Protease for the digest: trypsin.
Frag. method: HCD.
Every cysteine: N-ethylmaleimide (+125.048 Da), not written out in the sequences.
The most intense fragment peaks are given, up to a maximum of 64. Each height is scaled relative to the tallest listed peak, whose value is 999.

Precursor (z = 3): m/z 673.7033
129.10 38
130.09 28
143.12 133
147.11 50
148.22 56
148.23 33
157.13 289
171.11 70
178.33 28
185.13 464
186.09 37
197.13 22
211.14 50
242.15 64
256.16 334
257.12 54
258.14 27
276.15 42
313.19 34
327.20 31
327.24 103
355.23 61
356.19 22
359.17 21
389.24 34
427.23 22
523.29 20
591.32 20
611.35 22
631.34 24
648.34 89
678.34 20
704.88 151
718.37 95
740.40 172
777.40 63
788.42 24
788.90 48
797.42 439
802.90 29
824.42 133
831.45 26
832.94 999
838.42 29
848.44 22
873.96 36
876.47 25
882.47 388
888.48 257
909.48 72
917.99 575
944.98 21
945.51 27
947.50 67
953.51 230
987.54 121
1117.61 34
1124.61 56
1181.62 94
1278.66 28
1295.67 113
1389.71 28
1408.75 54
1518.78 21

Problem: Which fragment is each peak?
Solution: y1 147.11 | y2 276.15 | y3 389.24 | y5 631.34 | y6 718.37 | y8 888.48 | y9 987.54 | y10 1124.61 | y11 1181.62 | y11^2+ 591.32 | y12 1295.67 | y12^2+ 648.34 | y13 1408.75 | y13^2+ 704.88 | y14^2+ 740.40 | y15^2+ 797.42 | y16^2+ 832.94 | y17^2+ 882.47 | y18^2+ 917.99 | y19^2+ 953.51 | b2 185.13 | b3 256.16 | b4 355.23 | b7 611.35 | y1-H2O 129.10 | y1-NH3 130.09 | y2-H2O 258.14 | y15-H2O^2+ 788.42 | y15-NH3^2+ 788.90 | y16-NH3^2+ 824.42 | y17-NH3^2+ 873.96 | y18-NH3^2+ 909.48 | a2 157.13 | a4 327.24 | int. AV-CO 143.12 | int. AV 171.11 | int. AN 186.09 | int. QL 242.15 | int. ANA 257.12 | int. AAVA 313.19 | int. NQL 356.19

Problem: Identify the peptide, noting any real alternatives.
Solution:
1) LAAVANALNGHVGISNQLEK (99%)